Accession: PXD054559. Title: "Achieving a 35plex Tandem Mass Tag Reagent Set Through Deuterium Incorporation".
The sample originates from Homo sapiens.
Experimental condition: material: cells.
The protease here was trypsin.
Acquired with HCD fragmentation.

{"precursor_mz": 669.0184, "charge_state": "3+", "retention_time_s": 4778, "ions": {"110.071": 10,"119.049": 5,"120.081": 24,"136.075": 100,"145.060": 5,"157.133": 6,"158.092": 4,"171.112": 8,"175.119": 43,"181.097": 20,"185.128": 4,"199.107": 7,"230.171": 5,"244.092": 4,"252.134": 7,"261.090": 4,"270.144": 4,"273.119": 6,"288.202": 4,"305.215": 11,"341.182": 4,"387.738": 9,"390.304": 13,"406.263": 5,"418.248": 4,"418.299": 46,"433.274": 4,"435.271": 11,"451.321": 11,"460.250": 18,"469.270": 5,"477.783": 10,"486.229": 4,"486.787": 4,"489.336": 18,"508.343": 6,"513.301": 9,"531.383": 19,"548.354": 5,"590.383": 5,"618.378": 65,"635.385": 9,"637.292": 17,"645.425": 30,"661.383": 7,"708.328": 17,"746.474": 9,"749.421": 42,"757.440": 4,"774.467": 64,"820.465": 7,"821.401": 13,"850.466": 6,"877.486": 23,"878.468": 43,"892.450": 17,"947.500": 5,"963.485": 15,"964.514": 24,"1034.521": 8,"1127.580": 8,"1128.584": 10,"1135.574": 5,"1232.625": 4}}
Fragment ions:
| m/z | ion |
|---|---|
| 175.12 | y1 +R |
| 288.20 | y2 +L |
| 435.27 | y3 +F |
| 548.35 | y4 +I |
| 635.39 | y5 +S |
| 820.47 | y7 +AN |
| 877.49 | y8 +G |
| 964.51 | y9 +S |
| 1127.58 | y10 +Y |
| 418.30 | b1 +(tmtpro)-I |
| 489.34 | b2 +A |
| 618.38 | b3 +E |
| 749.42 | b4 +M |
| 878.47 | b5 +E |
| 158.09 | y1-17 |
| 418.25 | y3-17 |
| 947.50 | y9-17 |
| 390.30 | a1 |
| 590.38 | a3 |
| 850.47 | a5 |
| 145.06 | SG internal |
| 261.09 | EM internal |
| 273.12 | ANS internal |
| 120.08 | imm. F |
| 136.08 | imm. Y |
| 305.22 | intact tag |
| 1128.58 | y10 13C |
Leading candidate: (tmtpro)-IAEMEYSGANSIFLR, high
Mods: a TMTpro tag on the N-terminus
Molecular formula: C83[13C]7H142N20[15N]2O27S
Monoisotopic mass: 2004.0311 Da
Backbone bonds with an ion: 13 of 14
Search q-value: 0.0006
Taxon: Homo sapiens
Neutral mass: 2004.033 Da